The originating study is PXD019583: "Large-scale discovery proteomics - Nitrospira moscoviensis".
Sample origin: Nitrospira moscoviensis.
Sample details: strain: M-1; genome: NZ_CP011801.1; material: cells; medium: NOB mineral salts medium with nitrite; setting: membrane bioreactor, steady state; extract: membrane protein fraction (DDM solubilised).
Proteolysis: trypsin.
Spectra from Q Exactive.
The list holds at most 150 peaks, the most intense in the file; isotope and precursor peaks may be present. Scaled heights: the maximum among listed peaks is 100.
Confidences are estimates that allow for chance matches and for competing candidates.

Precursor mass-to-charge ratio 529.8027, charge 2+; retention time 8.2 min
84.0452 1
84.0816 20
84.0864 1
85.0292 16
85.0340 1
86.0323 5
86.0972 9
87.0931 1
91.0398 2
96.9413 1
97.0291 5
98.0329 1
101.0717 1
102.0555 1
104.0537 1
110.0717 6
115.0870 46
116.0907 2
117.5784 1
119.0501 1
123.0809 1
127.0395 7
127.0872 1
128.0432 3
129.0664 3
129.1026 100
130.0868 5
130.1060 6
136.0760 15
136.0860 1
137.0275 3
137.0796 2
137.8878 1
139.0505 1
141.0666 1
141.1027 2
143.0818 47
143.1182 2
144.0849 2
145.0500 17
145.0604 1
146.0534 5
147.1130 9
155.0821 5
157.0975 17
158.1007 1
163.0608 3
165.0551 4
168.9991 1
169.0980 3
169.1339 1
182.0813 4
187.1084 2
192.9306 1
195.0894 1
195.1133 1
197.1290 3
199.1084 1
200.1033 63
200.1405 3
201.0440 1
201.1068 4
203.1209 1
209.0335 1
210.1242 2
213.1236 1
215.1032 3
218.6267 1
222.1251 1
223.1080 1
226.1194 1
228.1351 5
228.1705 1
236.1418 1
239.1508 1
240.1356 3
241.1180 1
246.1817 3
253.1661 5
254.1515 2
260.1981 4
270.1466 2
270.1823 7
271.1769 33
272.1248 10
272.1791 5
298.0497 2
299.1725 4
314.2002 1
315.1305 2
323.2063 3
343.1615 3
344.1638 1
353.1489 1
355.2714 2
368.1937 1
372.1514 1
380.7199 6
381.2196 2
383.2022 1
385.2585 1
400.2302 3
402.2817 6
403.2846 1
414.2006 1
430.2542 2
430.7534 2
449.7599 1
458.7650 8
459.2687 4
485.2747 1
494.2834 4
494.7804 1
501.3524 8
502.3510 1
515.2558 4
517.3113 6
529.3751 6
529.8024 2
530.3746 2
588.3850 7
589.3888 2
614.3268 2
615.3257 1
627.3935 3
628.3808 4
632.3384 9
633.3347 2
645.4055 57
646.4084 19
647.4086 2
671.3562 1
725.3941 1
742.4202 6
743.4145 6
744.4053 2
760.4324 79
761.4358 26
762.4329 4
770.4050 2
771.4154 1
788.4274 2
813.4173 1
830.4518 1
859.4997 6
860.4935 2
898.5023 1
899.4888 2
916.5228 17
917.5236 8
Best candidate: AAGVDGSVRVK (near certain)
Modified residues: none | Formula: C44H79N15O15 | Mass error: +2.7 ppm | Share of listed intensity explained: 74% | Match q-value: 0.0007 | Species: Nitrospira moscoviensis | Measured neutral mass: 1057.591 Da
Assigned peaks: {"84.0816": "imm K-NH3", "101.0717": "internal-AG-CO", "115.0870": "a2", "116.0907": "a2 iso1", "129.0664": "internal-AG", "129.1026": "y1-H2O", "130.0868": "y1-NH3", "130.1060": "y1-H2O iso1", "143.0818": "b2", "144.0849": "b2 iso1", "145.0604": "internal-GS", "147.1130": "y1", "157.0975": "internal-GV", "158.1007": "internal-GV iso1", "169.0980": "internal-SV-H2O", "187.1084": "internal-SV", "200.1033": "b3", "201.1068": "b3 iso1", "215.1032": "internal-VD", "228.1351": "internal-AGV", "228.1705": "y2-H2O", "246.1817": "y2", "271.1769": "a4", "272.1248": "internal-GVD", "272.1791": "a4 iso1", "299.1725": "b4", "314.2002": "y6-H2O++", "323.2063": "y6++", "343.1615": "internal-AGVD", "344.1638": "internal-AGVD iso1", "380.7199": "y7++", "381.2196": "y7++ iso1", "385.2585": "y3-NH3", "400.2302": "internal-GSVR", "402.2817": "y3", "403.2846": "y3 iso1", "414.2006": "b5", "430.2542": "y8++", "430.7534": "y8++ iso1", "449.7599": "y9-H2O++", "458.7650": "y9++", "459.2687": "y9++ iso1", "485.2747": "y10-H2O++", "494.2834": "y10++", "494.7804": "y10++ iso1", "501.3524": "y4", "502.3510": "y4 iso1", "529.8024": "p++", "588.3850": "y5", "589.3888": "y5 iso1", "627.3935": "y6-H2O", "628.3808": "y6-NH3", "645.4055": "y6", "646.4084": "y6 iso1", "647.4086": "y6 iso2", "742.4202": "y7-H2O", "760.4324": "y7", "761.4358": "y7 iso1", "762.4329": "y7 iso2", "813.4173": "b9", "859.4997": "y8", "899.4888": "y9-NH3", "916.5228": "y9", "917.5236": "y9 iso1"}